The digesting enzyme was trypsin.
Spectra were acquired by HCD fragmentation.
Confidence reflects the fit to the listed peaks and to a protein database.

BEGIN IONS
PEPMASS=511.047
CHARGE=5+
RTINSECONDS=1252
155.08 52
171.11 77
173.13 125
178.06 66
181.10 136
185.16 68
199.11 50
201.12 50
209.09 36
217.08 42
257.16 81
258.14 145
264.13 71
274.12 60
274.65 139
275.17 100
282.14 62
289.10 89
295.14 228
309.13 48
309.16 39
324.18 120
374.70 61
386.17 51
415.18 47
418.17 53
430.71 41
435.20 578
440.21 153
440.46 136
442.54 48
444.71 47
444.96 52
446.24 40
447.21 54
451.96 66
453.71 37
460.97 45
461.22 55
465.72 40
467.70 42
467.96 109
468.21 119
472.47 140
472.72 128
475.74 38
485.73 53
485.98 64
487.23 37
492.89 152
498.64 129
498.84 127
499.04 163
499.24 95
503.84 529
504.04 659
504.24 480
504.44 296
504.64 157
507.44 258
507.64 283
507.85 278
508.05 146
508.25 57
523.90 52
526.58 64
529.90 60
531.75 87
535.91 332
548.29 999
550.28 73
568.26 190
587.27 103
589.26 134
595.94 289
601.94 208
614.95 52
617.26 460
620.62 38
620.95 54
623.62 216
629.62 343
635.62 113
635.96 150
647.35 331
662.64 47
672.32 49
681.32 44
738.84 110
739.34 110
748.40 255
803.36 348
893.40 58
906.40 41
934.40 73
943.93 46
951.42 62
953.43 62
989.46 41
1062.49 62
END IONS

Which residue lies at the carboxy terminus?
Lysine (K)

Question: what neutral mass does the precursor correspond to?
2550.199 Da, found by subtracting 1.00728 from the m/z and multiplying the difference by 5.

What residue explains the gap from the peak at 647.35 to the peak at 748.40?
The difference is 101.05, which corresponds to threonine (T), residue mass 101.05.

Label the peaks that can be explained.
- y2, 275.17
- y3, 435.20
- y4, 548.29
- y4++, 274.65
- y5, 647.35
- y5++, 324.18
- y6, 748.40
- y6++, 374.70
- b4, 617.26
- b4++, 309.13
- b6++, 386.17
- b7, 934.40
- b7++, 467.70
- b8, 1062.49
- b8++, 531.75
- b11++, 681.32
- b12++, 738.84
- b12+++, 492.89
- b13++, 803.36
- b13+++, 535.91
- b14+++, 568.26
- b15+++, 601.94
- b16+++, 635.62
- y2-H2O, 257.16
- y2-NH3, 258.14
- y3-NH3, 418.17
- b11-H2O++, 672.32
- b15-H2O++, 893.40
- b16-H2O++, 943.93
- a4, 589.26
- a7, 906.40
- parent-H2O^5, 507.44
- parent-NH3^5, 507.64
- internal PG, 155.08
- internal PT-CO, 171.11
- internal TV-CO, 173.13
- internal PT-H2O, 181.10
- internal PT, 199.11
- internal TV, 201.12
- internal TD, 217.08
- internal IC[+57.0215], 274.12
- internal C[+57.0215]Q, 289.10
- internal PTTD, 415.18
- internal PGYK, 446.24
- parent-NH3^5 isotope, 507.85
- parent-NH3^5 2nd isotope, 508.05
- parent-NH3^5 3rd isotope, 508.25
- b16+++ isotope, 635.96
- b12++ isotope, 739.34

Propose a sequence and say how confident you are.
1) YRC[+57.0215]HPGYKPTTDEPTTVIC[+57.0215]QK | 0.99

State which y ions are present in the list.
y2, y3, y4, y5 and y6.